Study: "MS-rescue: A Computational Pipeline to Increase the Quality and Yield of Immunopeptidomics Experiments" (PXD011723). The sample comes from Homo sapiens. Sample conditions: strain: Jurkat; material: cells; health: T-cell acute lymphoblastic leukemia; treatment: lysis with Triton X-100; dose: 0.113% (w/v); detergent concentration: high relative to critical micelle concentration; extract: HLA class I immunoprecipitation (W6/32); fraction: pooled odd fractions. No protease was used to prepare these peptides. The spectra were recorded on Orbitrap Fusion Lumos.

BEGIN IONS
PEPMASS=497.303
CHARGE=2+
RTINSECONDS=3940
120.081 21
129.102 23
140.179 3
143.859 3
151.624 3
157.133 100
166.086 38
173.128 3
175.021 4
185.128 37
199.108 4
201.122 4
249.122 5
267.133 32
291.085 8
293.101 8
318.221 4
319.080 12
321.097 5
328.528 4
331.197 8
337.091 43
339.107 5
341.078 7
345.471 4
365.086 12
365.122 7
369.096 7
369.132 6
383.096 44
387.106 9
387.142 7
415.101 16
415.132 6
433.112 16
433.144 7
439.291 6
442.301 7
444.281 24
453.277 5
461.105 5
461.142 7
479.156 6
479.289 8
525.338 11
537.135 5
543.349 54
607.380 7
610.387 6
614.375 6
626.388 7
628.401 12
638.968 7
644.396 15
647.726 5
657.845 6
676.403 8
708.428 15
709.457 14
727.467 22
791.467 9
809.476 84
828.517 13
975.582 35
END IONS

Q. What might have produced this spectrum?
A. ALTTKLVTF
Assignment confidence: almost certain, 99%

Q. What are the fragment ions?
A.
157.133 → a2
809.476 → y7
166.086 → y1
185.128 → b2
267.133 → y2
444.281 → internal LTTK
727.467 → b7
120.081 → immonium F
708.428 → y6
709.457 → b7-H2O
828.517 → b8
628.401 → b6
791.467 → y7-H2O
331.197 → internal TTK
479.289 → y4
607.380 → y5
442.301 → internal TKLV
610.387 → b6-H2O
249.122 → y2-H2O
201.122 → internal VT
173.128 → internal VT-CO

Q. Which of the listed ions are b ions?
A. b2, b6, b7 and b8.

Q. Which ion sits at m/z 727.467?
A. The signal at m/z 727.467 is annotated b7: the first 7 residues (ALTTKLV), charge 1+.